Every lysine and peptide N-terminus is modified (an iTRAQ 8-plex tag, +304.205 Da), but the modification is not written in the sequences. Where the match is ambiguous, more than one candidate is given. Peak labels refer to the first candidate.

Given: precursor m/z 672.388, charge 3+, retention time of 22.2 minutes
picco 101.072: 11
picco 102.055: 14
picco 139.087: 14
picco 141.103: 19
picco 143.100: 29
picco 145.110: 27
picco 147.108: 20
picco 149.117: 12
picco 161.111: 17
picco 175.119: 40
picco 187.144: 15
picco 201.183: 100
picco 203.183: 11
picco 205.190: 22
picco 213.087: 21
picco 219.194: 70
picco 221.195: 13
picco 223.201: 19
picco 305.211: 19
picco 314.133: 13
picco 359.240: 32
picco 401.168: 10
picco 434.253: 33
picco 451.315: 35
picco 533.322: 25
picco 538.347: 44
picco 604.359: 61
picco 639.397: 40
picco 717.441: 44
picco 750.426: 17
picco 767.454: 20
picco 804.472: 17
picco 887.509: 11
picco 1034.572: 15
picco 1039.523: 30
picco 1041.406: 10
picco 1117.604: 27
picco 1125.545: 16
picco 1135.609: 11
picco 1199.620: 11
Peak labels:
* 451.32 = y1 +K
* 538.35 = y2 +S
* 639.40 = y3 +T
* 767.45 = y4 +Q
* 434.25 = b1 +E
* 533.32 = b2 +V
* 604.36 = b3 +A
* 717.44 = b4 +I
* 804.47 = b5 +S
* 1034.57 = b7 +TE
* 1135.61 = b8 +T
* 750.43 = y4-NH3
* 887.51 = b6-H2O
* 1117.60 = b8-H2O
* 101.07 = Imm-Q
* 102.06 = Imm-E
* 305.21 = intact tag
Interpretation: EVAISTETIQTSK (confidence 0.99)
Modified residues: only the fixed ones
Elemental formula: C73[13C]14H151N21[15N]2O30
Theoretical neutral mass: 2014.1408 Da
Share of listed intensity explained: 44%
Protein: Si:ch211-156l18.7 (A0A3Q1F4C7)
Precursor neutral mass: 2014.142 Da
Order taken from the database: T6-E7

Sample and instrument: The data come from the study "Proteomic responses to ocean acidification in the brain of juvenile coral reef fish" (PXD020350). The material is from Acanthochromis polyacanthus. Recorded for this sample: material: whole brain; time: juvenile, 5 weeks old; extract: protein, tryptic peptides, SCX fractionated; mixed channels: control and elevated CO2 (short-term, long-term, inter-generational) for sensitive and tolerant parental phenotypes. Proteins were proteolysed with trypsin. Measurements were performed with Q Exactive HF as the instrument.